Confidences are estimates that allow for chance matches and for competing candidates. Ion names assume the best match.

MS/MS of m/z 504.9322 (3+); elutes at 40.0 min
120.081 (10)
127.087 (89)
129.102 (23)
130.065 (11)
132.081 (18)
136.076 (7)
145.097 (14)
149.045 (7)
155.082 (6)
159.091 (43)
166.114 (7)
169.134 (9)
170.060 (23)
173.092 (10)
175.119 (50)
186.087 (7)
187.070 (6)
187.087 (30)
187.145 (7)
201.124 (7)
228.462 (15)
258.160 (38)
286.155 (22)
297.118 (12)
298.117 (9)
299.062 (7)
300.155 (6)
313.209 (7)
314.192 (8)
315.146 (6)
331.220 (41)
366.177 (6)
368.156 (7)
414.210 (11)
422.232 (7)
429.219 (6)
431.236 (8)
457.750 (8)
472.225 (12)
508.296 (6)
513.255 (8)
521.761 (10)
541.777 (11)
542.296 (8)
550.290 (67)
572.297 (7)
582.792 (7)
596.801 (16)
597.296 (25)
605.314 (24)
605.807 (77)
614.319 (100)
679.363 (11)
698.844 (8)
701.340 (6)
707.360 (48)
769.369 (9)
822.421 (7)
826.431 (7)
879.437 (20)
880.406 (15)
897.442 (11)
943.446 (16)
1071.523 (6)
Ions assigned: y1+ +R 175.12, y2+ +R 331.22, y2++ 166.11, y6++ 422.23, y7++ +A 457.75, y9++ +GQ 550.29, y10++ +Q 614.32, y11++ +W 707.36, b2+ +VW 286.16, b3+ +Q 414.21, y2-H2O+ 313.21, y2-NH3+ 314.19, y3-NH3+ 429.22, y5-NH3+ 679.36, y6-NH3+ 826.43, y9-NH3++ 541.78, y10-H2O++ 605.31, y10-NH3++ 605.81, y11-NH3++ 698.84, a2+ 258.16, QG internal 186.09, WQ internal 315.15, HLD internal 366.18, Imm-F 120.08, Imm-W 159.09
Match: VWQGQAFHLDRR (confidence 0.99)
Mods: none
Chemical formula: C68H101N23O17
Theoretical neutral mass: 1511.7746 Da
Bonds covered: 7 of 11
Measured neutral mass: 1511.775 Da

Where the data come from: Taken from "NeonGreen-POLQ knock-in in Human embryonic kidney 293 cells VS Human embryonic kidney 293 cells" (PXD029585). Taxonomy: Homo sapiens. Cleavage enzyme: trypsin. Spectra from Orbitrap Exploris 480, fragmentation method HCD.